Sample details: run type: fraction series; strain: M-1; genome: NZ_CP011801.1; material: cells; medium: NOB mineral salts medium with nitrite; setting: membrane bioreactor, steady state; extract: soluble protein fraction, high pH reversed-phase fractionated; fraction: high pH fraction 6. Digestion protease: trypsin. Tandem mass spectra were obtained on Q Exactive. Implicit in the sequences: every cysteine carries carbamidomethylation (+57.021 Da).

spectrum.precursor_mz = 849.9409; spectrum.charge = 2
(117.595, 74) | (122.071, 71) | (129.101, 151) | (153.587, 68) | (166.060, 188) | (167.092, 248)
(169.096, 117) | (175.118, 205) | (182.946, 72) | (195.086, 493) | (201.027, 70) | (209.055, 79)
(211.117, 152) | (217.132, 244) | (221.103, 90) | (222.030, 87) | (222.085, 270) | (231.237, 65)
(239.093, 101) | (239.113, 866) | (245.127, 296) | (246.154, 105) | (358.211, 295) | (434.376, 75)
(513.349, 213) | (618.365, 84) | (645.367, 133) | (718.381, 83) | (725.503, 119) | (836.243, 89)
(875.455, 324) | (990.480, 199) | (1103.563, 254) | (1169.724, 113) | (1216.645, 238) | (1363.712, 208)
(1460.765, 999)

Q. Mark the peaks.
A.
175.118: y1 +R
645.367: y5
875.455: y7 +TE
990.480: y8 +D
1103.563: y9 +I
1216.645: y10 +L
1363.712: y11 +F
1460.765: y12 +P
239.113: b2 +TH
221.103: b2-H2O
211.117: a2
217.132: int PF-CO
245.127: int PF
358.211: int PFL

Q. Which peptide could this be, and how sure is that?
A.
  THPFLIDTETLQQR (confidence 0.99)

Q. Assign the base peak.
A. It is y12 at m/z 1460.765: the last 12 residues (PFLIDTETLQQR), charge 1+.

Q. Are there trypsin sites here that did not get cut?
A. Missed cleavages: none.

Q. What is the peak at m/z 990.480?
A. The m/z 990.480 peak is y8, meaning the last 8 residues (DTETLQQR), charge 1+.

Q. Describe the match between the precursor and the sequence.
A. The m/z calculates to 849.9441, so the error is -3.8 ppm.